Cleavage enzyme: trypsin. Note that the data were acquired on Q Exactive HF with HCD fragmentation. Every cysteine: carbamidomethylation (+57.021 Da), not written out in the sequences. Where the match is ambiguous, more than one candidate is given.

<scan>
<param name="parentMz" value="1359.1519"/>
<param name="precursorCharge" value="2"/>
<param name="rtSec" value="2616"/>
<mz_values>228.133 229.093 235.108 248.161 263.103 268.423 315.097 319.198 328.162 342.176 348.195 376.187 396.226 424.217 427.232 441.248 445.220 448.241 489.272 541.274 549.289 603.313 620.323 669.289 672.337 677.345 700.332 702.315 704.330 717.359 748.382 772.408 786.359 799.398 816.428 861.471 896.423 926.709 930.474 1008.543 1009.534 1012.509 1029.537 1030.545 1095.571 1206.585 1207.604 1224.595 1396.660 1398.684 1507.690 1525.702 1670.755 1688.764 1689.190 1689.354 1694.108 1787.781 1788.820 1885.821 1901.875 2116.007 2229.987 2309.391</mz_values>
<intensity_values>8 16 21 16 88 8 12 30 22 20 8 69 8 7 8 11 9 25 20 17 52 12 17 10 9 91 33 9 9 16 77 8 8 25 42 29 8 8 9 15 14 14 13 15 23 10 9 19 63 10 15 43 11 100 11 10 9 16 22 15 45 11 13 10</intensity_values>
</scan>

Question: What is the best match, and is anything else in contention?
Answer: DFILNNVNVYEGDESFLAGATEATK
Certainty: 99%

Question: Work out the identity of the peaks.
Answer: 228.13 is LN internal | 229.09 is NN internal | 235.11 is a2 | 248.16 is y2 | 263.10 is b2 | 319.20 is y3 | 328.16 is NNV internal | 342.18 is LNN internal | 348.20 is a3 | 376.19 is b3 | 427.23 is NVNV internal | 441.25 is LNNV internal | 448.24 is y4 | 489.27 is b4 | 549.29 is y5 | 603.31 is b5 | 620.32 is y6 | 677.35 is y7 | 700.33 is b6-NH3 | 717.36 is b6 | 748.38 is y8 | 799.40 is b7-NH3 | 816.43 is b7 | 861.47 is y9 | 930.47 is b8 | 1008.54 is y10 | 1012.51 is b9-NH3 | 1029.54 is b9 | 1030.55 is b9 isotope | 1095.57 is y11 | 1396.66 is y14 | 1507.69 is y15-H2O | 1525.70 is y15 | 1670.76 is y16-H2O | 1688.76 is y16 | 1901.88 is y18

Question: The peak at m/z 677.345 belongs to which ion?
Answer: The peak at m/z 677.345 is y7: the last 7 residues (GATEATK), charge 1+.

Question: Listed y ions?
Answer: y2, y3, y4, y5, y6, y7, y8, y9, y10, y11, y14, y15, y16 and y18.

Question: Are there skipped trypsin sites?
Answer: No site was missed.

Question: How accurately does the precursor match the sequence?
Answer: Since the calculated m/z is 1359.1507, the error works out to +0.9 ppm.